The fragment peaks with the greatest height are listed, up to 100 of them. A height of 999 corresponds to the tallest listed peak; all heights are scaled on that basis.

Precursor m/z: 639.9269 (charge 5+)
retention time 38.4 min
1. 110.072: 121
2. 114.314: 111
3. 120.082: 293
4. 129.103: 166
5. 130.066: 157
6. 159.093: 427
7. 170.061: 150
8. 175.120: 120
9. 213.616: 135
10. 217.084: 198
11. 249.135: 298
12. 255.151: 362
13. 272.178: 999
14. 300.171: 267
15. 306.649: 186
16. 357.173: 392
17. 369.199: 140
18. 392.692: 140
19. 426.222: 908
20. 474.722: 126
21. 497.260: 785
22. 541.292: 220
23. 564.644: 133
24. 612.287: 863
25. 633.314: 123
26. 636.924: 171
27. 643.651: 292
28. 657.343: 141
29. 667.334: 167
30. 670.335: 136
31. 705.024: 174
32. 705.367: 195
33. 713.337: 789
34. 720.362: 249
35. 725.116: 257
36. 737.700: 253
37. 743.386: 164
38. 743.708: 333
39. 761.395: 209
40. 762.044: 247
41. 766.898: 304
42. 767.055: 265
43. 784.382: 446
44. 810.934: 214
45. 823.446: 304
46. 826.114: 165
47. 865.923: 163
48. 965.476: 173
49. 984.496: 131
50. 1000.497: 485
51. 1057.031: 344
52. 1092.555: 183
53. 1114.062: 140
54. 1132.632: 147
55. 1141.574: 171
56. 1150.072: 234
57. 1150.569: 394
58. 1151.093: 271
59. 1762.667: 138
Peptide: WLFAESKEALDKLVHEESDALATDAGGHR
Confidence in the match: fairly confident
Modified residues: none | Elemental formula: C140H215N39O47 | Calculated mass: 3194.5633 Da | Precursor mass error: +10.9 ppm | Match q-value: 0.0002 | From protein: Peptide chain release factor 3 (prfC, A0A4P6HGU9) | Neutral mass: 3194.598 Da
Peaks accounted for:
110.072 → imm. H
120.082 → imm. F
159.093 → imm. W
175.120 → y1
213.616 → y4++
217.084 → int ES
249.135 → y5++
272.178 → a2
300.171 → b2
306.649 → y6++
357.173 → y7++
369.199 → y3
392.692 → y8++
426.222 → y4
497.260 → y5
612.287 → y6
705.024 → b18+++
713.337 → y7
743.386 → b19+++
767.055 → b20+++
784.382 → y8
1057.031 → b18++
1141.574 → b20-NH3++
1150.072 → b20++
1150.569 → b20++ M+1

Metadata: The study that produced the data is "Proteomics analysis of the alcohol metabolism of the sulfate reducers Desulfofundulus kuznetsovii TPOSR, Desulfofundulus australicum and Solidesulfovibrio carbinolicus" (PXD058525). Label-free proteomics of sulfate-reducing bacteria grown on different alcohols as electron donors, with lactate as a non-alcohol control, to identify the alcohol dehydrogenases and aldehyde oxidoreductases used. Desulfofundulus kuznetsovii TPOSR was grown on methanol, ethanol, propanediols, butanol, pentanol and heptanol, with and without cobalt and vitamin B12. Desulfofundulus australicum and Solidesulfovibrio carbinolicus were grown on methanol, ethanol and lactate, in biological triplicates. Mid-exponential cells pelleted, sonicated, reduced (DTT), urea-denatured, acrylamide-alkylated, protein aggregation capture on magnetic beads, on-bead trypsin digestion, C8 cleanup; label-free nLC-MS/MS on Orbitrap Exploris 480. Sample conditions: material: cells; genotype: wild type; treatment: electron donor: ethanol; dose: 20 mM; medium: sulfate basal medium with cobalt and vitamin B12; time: mid-exponential phase. The proteins underwent trypsin digestion. The instrument was Orbitrap Exploris 480, and the fragmentation method was HCD.